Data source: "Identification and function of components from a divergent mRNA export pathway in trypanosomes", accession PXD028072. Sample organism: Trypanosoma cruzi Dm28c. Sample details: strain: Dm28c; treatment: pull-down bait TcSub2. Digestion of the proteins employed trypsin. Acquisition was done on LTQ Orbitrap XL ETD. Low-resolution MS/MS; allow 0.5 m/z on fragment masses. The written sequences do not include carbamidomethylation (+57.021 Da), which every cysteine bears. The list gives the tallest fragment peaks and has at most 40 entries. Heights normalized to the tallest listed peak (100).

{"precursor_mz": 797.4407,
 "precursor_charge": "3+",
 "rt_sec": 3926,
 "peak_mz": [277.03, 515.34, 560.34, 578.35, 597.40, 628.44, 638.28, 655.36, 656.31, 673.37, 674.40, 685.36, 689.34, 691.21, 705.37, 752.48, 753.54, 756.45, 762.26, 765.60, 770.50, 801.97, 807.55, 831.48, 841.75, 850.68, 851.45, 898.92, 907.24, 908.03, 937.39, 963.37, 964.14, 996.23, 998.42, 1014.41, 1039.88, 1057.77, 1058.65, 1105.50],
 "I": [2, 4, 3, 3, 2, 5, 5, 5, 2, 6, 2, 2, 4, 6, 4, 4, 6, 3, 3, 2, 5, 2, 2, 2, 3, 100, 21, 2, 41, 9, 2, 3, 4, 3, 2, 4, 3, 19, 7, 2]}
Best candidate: FESTIIPPHQLEELQLNLIR, near certain
Molecular formula: C109H176N28O32
Monoisotopic mass: 2389.3005 Da
Precursor mass error: -0.1 ppm
Matched intensity: 65%
Bonds covered: 8 of 19
Neutral mass: 2389.300 Da
Order not fixed by the main ion series: F1-E2, S3-I5, H9-L14, N17-R20
What each peak is:
  515.34 y(4)
  628.44 y(5)
  756.45 y(6)
  753.54 y(12)²⁺
  801.97 y(13)²⁺
  850.68 y(14)²⁺
  907.24 y(15)²⁺
  1057.77 y(18)²⁺
  277.03 b(2)
  578.35 b(5)
  560.34 b(5)-H2O
  673.37 b(6)-H2O
  770.50 b(7)-H2O
  674.40 b(6)-H2O isotope